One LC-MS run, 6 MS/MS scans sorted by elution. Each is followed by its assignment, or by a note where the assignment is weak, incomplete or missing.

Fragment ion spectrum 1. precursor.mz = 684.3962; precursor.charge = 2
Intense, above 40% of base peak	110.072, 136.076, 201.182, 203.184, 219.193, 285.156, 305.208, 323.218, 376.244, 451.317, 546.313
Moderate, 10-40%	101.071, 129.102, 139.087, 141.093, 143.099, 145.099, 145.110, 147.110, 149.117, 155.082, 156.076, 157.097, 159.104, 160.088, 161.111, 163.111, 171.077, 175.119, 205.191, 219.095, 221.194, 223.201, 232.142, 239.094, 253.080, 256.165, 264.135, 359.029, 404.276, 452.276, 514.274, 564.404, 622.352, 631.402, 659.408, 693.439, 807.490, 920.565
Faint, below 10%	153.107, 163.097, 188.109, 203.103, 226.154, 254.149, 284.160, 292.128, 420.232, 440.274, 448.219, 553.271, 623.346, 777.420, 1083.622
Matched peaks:
y1	451.317
y2	564.404
y3	693.439
y4	807.490
y5	920.565
y6	1083.622
b2	157.097
b3	285.156
b4	448.219
y5-NH3++	452.276
b2-H2O	139.087
a2	129.102
imm. Q	101.071
imm. Y	136.076
Possible sequences: {"GVQYLNEIK[+304.2054]": "99%"}
Intensity explained: 26% | Order taken from the database: G1-V2

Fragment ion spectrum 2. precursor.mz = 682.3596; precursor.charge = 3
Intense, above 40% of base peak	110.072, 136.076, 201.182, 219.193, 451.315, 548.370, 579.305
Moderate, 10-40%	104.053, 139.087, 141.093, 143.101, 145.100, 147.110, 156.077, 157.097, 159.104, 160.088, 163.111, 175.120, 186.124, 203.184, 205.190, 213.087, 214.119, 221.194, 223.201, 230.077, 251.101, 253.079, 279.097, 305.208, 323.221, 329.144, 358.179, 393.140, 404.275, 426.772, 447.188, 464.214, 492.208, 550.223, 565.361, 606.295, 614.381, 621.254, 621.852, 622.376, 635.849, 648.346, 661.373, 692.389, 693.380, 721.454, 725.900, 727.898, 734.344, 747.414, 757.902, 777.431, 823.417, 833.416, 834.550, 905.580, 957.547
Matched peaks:
y1	451.315
y2	565.361
y3	622.376
y4	721.454
y5	834.550
y6	905.580
y9++	621.852
y11++	727.898
y12++	777.431
b2	279.097
b3	393.140
b4	492.208
a2	251.101
a4	464.214
DNV internal	329.144
PDAEH internal	550.223
imm. H	110.072
imm. Y	136.076
Possible sequences: {"YDNVVPDAEHALVGNK[+304.2054]": "99%"}
Intensity explained: 34% | Order taken from the database: Y1-D2, P6-D7, A8-H10

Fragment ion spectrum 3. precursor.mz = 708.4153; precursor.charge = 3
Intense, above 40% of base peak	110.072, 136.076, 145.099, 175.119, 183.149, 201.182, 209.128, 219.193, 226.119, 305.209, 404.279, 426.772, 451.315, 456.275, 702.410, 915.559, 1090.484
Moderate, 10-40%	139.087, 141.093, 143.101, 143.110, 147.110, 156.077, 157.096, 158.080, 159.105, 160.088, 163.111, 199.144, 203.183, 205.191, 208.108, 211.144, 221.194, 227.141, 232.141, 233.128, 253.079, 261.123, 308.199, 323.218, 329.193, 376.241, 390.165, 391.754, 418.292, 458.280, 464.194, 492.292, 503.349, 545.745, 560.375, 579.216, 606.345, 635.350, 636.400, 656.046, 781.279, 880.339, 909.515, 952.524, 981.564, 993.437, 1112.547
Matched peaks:
y1	175.119
y2	232.141
y3	329.193
y7++	391.754
y8++	456.275
b2++	426.772
b3++	492.292
b5++	606.345
p-NH3+++	702.410
Possible sequences: {"[+304.2054]-K[+304.2054]DMIDEALLRPGR picked at isotope +1": "80%", "none of these": "20%"}

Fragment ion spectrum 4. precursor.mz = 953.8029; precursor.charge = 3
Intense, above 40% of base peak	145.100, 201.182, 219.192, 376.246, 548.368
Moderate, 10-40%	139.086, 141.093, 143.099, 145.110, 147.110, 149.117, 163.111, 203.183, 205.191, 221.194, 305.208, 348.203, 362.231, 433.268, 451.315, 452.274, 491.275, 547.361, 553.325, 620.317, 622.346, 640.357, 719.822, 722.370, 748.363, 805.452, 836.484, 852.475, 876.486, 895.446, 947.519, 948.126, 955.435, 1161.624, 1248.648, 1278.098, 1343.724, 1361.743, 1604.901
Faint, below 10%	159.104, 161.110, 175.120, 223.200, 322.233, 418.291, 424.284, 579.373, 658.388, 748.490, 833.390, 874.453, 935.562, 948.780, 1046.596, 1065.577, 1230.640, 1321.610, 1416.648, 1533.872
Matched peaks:
y1	451.315
y2	579.373
y5	852.475
y7	1065.577
y10++	722.370
y19+++	833.390
b1	362.231
b2	491.275
b3	620.317
b4	748.363
b5	895.446
b10	1416.648
p-NH3+++	948.126
intact tag	305.208
Possible sequences: {"[+304.2054]-GEEQFTSAFDVQENVGSEQK[+304.2054] plus a sodium ion in place of a proton (+21.982 Da), site not determined": "90%"}
Protein: Uncharacterized protein (C7M84_009146, A0A3R7M492) | Organism: Penaeus vannamei

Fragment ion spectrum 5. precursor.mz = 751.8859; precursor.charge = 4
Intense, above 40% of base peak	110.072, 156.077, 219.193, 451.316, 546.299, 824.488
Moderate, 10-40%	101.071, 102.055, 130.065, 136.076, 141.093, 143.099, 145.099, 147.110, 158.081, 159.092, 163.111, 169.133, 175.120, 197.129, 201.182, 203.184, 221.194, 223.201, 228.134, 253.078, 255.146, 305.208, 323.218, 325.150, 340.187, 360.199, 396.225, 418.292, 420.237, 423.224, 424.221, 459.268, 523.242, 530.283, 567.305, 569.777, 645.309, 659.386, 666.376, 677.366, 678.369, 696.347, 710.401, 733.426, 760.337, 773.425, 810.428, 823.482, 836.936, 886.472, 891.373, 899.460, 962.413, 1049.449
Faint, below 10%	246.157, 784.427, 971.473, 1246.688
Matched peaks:
y1	175.120
y3	360.199
y4	459.268
y5	546.299
y6	659.386
y7	773.425
b1	420.237
b2	567.305
b3	666.376
b5	810.428
b13++	836.936
b14++	886.472
imm. Q	101.071
imm. E	102.055
imm. H	110.072
Possible sequences: {"[+304.2054]-DFVSGLNAGLQHEVSEGGENLSVGQR picked at isotope +1": "90%"}
Intensity explained: 26% | Protein: Putative multidrug resistance-associated protein 1 isoform X7 (C7M84_008472, A0A423T9F7) | Organism: Penaeus vannamei | Order taken from the database: S4-G5, L6-E13, S15-E19, G24-Q25

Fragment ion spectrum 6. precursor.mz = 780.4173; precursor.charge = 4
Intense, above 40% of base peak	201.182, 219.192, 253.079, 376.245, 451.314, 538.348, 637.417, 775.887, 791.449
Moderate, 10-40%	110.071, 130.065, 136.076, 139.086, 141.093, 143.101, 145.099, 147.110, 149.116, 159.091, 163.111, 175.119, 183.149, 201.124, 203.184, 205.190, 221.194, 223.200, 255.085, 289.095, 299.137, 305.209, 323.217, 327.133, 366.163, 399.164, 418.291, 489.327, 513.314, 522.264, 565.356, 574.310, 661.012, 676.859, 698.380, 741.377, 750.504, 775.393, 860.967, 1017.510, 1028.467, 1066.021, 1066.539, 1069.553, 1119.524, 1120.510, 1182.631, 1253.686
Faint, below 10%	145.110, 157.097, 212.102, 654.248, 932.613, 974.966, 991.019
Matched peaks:
y1	451.314
y2	538.348
y3	637.417
y4	750.504
b2	522.264
b7++	676.859
b8++	741.377
b12++	1028.467
y6-H2O	932.613
b14-H2O++	1119.524
imm. W	159.091
Possible sequences: {"[+304.2054]-GC[+57.0215]PEGDK[+304.2054]EC[+57.0215]P[+15.9949]WDISLLVSK[+304.2054]": "25%", "[+304.2054]-GC[+57.0215]PEGDK[+304.2054]EC[+57.0215]PW[+15.9949]DISLLVSK[+304.2054]": "15%", "none of these": "60%"}

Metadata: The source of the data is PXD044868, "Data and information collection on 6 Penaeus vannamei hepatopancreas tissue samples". Sampled organism(s): Penaeus vannamei. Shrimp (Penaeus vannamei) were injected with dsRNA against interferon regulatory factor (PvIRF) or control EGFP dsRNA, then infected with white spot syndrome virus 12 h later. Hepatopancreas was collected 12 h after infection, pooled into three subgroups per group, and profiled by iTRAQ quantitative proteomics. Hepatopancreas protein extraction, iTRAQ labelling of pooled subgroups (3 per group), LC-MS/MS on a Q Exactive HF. Digestion was done with trypsin. Instrument: Q Exactive HF.